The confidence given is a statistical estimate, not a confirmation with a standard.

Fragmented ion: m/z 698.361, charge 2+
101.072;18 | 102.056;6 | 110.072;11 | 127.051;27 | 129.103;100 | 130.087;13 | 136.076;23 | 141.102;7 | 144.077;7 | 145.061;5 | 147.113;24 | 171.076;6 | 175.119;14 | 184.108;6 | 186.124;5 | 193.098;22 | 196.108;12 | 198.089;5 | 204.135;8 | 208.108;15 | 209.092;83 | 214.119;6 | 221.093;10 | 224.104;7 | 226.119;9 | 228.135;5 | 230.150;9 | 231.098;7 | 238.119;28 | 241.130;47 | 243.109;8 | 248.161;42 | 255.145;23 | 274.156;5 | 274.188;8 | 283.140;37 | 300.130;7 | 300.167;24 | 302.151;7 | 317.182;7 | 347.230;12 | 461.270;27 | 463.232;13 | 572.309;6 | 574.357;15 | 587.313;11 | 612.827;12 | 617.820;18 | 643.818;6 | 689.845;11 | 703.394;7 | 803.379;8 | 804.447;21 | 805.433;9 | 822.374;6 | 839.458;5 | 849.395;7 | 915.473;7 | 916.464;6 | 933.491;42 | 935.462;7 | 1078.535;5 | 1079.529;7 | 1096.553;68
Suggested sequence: (+57.02)-NKYETEINVTK, high
Modified residues: carbamidomethylation on the N-terminus; Formula: C60H98N16O22; Calculated monoisotopic mass: 1394.7042 Da; Share of listed intensity explained: 53%; Neutral mass: 1394.707 Da; Stretches of unproven order: none
Ions assigned: 102.06 [E immonium]; 129.10 [y1-18]; 130.09 [y1-17]; 136.08 [Y immonium]; 144.08 [a1]; 147.11 [y1]; 186.12 [int(NV-28)]; 214.12 [int(NV)]; 228.14 [int(IN)]; 230.15 [y2-18]; 231.10 [int(ET)]; 248.16 [y2]; 283.14 [b2-17]; 300.17 [b2]; 347.23 [y3]; 461.27 [y4]; 463.23 [b3]; 574.36 [y5]; 612.83 [y10^2]; 689.85 [precursor-17^2]; 703.39 [y6]; 804.45 [y7]; 915.47 [y8-18]; 916.46 [y8-17]; 933.49 [y8]; 1078.54 [y9-18]; 1079.53 [y9-17]; 1096.55 [y9]

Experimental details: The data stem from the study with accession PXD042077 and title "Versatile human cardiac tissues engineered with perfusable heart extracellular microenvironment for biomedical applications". Biological source: Sus scrofa domesticus. The sample: material: decellularized heart extracellular matrix hydrogel. enzyme=trypsin. The instrument in this experiment was Q Exactive HF; ions were fragmented by HCD.